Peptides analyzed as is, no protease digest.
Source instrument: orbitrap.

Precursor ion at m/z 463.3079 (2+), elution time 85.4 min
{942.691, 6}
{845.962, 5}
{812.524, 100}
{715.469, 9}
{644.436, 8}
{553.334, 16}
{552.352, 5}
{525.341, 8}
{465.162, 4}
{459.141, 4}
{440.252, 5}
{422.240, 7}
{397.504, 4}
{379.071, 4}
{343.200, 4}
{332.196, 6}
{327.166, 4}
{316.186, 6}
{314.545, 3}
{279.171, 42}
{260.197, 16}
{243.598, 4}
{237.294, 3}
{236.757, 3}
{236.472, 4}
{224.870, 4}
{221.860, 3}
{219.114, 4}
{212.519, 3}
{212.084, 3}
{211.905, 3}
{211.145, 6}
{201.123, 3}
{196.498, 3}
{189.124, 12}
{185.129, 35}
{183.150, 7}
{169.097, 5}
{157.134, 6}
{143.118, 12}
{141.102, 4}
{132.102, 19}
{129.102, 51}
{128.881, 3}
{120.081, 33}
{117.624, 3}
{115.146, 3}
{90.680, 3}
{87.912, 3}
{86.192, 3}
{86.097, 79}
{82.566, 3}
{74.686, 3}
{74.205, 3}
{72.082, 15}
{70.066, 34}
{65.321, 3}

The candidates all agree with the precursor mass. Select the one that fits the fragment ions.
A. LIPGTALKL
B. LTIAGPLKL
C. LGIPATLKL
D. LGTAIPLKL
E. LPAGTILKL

(E)
Tally of matched b and y ions: 4 for A, 4 for B, 4 for C, 5 for D and 8 for E.

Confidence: 99%
Identified fragments: 70.066 = imm. P, 86.097 = imm. L/I, 132.102 = y1, 141.102 = internal PA-CO, 169.097 = internal PA, 183.150 = a2, 211.145 = b2, 260.197 = y2, 327.166 = internal PAGT, 343.200 = internal AGTI, 422.240 = b5-H2O, 440.252 = b5, 525.341 = a6, 553.334 = b6, 644.436 = y6, 715.469 = y7, 812.524 = y8